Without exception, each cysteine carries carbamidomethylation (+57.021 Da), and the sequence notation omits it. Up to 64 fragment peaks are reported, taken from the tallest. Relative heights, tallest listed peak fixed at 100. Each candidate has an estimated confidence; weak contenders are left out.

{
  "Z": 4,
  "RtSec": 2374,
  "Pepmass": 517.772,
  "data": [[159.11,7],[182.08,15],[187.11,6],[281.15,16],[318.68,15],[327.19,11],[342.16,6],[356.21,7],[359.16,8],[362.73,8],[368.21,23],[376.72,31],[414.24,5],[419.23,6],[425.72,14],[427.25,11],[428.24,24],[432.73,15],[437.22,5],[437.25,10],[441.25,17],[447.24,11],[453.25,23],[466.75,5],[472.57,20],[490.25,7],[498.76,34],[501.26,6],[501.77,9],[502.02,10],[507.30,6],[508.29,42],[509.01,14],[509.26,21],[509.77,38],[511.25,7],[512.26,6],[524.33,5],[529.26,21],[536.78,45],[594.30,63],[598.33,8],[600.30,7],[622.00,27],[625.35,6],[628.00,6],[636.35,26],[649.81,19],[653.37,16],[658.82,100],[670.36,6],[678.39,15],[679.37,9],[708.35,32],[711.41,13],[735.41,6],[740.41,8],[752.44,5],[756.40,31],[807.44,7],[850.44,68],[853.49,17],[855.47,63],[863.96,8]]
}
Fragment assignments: b6-NH3++ = 318.68; b6++ = 327.19; y2+ = 342.16; b7-NH3++ = 368.21; b7++ = 376.72; b8-NH3++ = 432.73; y7++ = 437.22; b8++ = 441.25; y12+++ = 472.57; b9-NH3++ = 490.25; b9++ = 498.76; y8++ = 501.26; precursor-CH4SO++++ = 501.77; precursor-CH4SO++++ isotope = 502.02; b5-NH3+ = 507.30; y4+ = 512.26; b5+ = 524.33; y9++ = 536.78; y10++ = 594.30; b11++ = 598.33; b17+++ = 622.00; y5+ = 625.35; b6-NH3+ = 636.35; y11-H2O++ = 649.81; b6+ = 653.37; y11++ = 658.82; y12++ = 708.35; b7-NH3+ = 735.41; b7+ = 752.44; b16++ = 863.96
Proposed peptide: KRPAAEVEDAKTM(+15.99)IAVHW
ID confidence: very high
Lower-ranked matches: -
Chemical formula: C91H146N26O27S
Matched intensity: 51%
Backbone bonds with an ion: 11 of 17
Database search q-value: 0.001
Protein match: Fe-assimilating protein 1 (h43, Q9LD42)
Neutral mass: 2067.059 Da
Cleavage: one end was not made by the enzyme
Residues the ladder does not order: K1-A5, T12-M13, A15-V16

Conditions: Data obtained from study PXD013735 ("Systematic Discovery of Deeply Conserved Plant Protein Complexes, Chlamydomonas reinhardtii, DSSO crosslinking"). The biological source of the sample is Chlamydomonas reinhardtii. Recorded for this sample: run type: fraction series; strain: UTEX 90; material: whole-cell native extract; treatment: DSSO crosslinking (0.5 mM, 1 hour); extract: size exclusion chromatography fraction of native extract; fraction: SEC fraction 19. Proteins were cut into peptides with chymotrypsin. Which instrument and fragmentation? Orbitrap Fusion Lumos and CID.